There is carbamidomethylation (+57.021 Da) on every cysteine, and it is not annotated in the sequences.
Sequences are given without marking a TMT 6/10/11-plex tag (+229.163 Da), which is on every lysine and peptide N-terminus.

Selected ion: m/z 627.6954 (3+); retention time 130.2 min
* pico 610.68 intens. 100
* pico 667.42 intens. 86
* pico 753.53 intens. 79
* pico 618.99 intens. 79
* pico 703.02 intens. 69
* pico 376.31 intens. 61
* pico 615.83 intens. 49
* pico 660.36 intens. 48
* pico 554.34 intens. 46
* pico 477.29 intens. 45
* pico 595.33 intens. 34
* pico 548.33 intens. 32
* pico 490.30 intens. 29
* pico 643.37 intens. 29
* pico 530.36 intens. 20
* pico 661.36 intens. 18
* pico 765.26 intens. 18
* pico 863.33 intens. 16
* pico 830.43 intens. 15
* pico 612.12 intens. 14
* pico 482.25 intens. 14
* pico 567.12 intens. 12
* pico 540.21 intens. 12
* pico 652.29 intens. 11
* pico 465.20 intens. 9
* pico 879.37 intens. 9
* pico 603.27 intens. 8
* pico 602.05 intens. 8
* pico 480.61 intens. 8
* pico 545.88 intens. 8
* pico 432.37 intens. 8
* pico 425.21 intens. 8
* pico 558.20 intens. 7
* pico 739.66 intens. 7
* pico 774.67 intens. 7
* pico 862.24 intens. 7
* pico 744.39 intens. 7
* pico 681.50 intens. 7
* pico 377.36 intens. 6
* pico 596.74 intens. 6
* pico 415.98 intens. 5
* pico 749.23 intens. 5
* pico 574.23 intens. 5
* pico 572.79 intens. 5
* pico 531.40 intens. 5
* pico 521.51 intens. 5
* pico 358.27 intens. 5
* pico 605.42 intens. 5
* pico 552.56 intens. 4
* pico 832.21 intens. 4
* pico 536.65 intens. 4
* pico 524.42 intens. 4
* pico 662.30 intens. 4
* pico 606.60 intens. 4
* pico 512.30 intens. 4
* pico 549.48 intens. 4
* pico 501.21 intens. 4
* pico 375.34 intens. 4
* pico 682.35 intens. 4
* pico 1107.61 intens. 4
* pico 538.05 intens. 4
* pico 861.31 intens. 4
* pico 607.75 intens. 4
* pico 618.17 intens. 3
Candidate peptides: {"YMPQNPFLIATK": "99%"}
Molecular formula: C83[13C]8H143N17[15N]2O21S
Precursor error: +0.4 ppm
Share of listed intensity explained: 56%
Cleavages seen: 8 of 11
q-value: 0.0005
Protein match: Histone-binding protein RBBP4 (PAPYR_5072, A0ABQ8UKR5)
Location: 496-507
Taxon: Paratrimastix pyriformis
Annotation:
* pico 610.68 intens. 100 [b8^2]
* pico 667.42 intens. 86 [b9^2]
* pico 753.53 intens. 79 [b11^2]
* pico 618.99 intens. 79 [?]
* pico 703.02 intens. 69 [b10^2]
* pico 376.31 intens. 61 [y1]
* pico 615.83 intens. 49 [?]
* pico 660.36 intens. 48 [?]
* pico 554.34 intens. 46 [b7^2]
* pico 477.29 intens. 45 [y2]
* pico 595.33 intens. 34 [?]
* pico 548.33 intens. 32 [y3]
* pico 490.30 intens. 29 [?]
* pico 643.37 intens. 29 [y4-H2O]
* pico 530.36 intens. 20 [y3-H2O]
* pico 661.36 intens. 18 [?]
* pico 765.26 intens. 18 [?]
* pico 863.33 intens. 16 [b5]
* pico 830.43 intens. 15 [?]
* pico 612.12 intens. 14 [?]
* pico 482.25 intens. 14 [?]
* pico 567.12 intens. 12 [y8^2]
* pico 540.21 intens. 12 [?]
* pico 652.29 intens. 11 [?]
* pico 465.20 intens. 9 [?]
* pico 879.37 intens. 9 [?]
* pico 603.27 intens. 8 [b3-H2O]
* pico 602.05 intens. 8 [b8-H2O^2]
* pico 480.61 intens. 8 [?]
* pico 545.88 intens. 8 [?]
* pico 432.37 intens. 8 [?]
* pico 425.21 intens. 8 [?]
* pico 558.20 intens. 7 [?]
* pico 739.66 intens. 7 [?]
* pico 774.67 intens. 7 [y5]
* pico 862.24 intens. 7 [?]
* pico 744.39 intens. 7 [?]
* pico 681.50 intens. 7 [?]
* pico 377.36 intens. 6 [y1 isotope]
* pico 596.74 intens. 6 [?]
* pico 415.98 intens. 5 [?]
* pico 749.23 intens. 5 [b4]
* pico 574.23 intens. 5 [?]
* pico 572.79 intens. 5 [?]
* pico 531.40 intens. 5 [?]
* pico 521.51 intens. 5 [?]
* pico 358.27 intens. 5 [y1-H2O]
* pico 605.42 intens. 5 [?]
* pico 552.56 intens. 4 [?]
* pico 832.21 intens. 4 [?]
* pico 536.65 intens. 4 [?]
* pico 524.42 intens. 4 [b2]
* pico 662.30 intens. 4 [?]
* pico 606.60 intens. 4 [?]
* pico 512.30 intens. 4 [?]
* pico 549.48 intens. 4 [y3 isotope]
* pico 501.21 intens. 4 [?]
* pico 375.34 intens. 4 [?]
* pico 682.35 intens. 4 [?]
* pico 1107.61 intens. 4 [b7]
* pico 538.05 intens. 4 [?]
* pico 861.31 intens. 4 [?]
* pico 607.75 intens. 4 [?]
* pico 618.17 intens. 3 [?]

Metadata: Sample from Paratrimastix pyriformis. For digestion, trypsin was used. The spectra come from Orbitrap Fusion, and fragmentation was by CID. The fragment scans are low resolution (about ±0.5 m/z).